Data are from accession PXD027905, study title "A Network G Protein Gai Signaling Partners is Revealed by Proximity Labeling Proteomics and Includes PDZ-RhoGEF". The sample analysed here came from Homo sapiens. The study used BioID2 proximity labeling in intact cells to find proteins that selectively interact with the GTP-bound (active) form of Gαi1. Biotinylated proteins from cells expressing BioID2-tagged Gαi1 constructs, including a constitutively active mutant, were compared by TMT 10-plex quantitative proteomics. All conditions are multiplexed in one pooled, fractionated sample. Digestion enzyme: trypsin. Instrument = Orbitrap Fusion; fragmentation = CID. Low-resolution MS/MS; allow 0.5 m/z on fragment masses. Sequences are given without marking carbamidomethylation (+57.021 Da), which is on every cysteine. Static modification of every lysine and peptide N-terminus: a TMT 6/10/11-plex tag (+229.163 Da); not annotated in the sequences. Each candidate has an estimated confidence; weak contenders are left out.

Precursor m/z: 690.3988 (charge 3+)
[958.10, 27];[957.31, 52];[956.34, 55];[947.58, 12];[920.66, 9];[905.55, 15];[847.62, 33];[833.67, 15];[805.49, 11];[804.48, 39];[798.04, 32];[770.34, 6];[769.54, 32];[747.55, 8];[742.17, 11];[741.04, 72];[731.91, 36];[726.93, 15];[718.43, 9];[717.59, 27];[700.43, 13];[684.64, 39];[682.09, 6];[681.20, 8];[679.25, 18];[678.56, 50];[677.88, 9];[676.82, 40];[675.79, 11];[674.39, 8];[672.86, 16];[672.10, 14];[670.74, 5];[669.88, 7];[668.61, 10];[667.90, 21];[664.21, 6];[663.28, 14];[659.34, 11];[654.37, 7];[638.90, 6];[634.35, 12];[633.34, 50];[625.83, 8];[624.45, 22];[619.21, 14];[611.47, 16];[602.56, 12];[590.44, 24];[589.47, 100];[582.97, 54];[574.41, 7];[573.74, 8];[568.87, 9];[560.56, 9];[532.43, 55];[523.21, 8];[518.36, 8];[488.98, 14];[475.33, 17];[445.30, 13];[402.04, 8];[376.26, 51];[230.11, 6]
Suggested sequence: KQSSSSTTSQGGVK, confident
PTMs: only the fixed ones
Molecular formula: C78[13C]12H156N21[15N]3O30
Monoisotopic mass: 2068.1733 Da
Precursor mass error: +0.6 ppm
Share of listed intensity explained: 61%
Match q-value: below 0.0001
From protein: Negative elongation factor E (NELFE, P18615)
Measured neutral mass: 2068.175 Da
Order not fixed by the main ion series: K1-S3, S6-T7
Peak identities: 376.26: y1+ +K, 475.33: y2+ +V, 532.43: y3+ +G, 589.47: y4+ +G, 717.59: y5+ +Q, 804.48: y6+ +S, 905.55: y7+ +T, 402.04: b3++ +KQS, 445.30: b4++ +S, 488.98: b5++ +S, 582.97: b7++ +ST, 633.34: b8++ +T, 676.82: b9++ +S, 741.04: b10++ +Q, 769.54: b11++ +G, 798.04: b12++ +G, 847.62: b13++ +V, 700.43: y5-NH3+, 624.45: b8-H2O++, 667.90: b9-H2O++, 731.91: b10-H2O++, 684.64: p-H2O+++, 590.44: y4+ 13C, 718.43: y5+ 13C, 805.49: y6+ 13C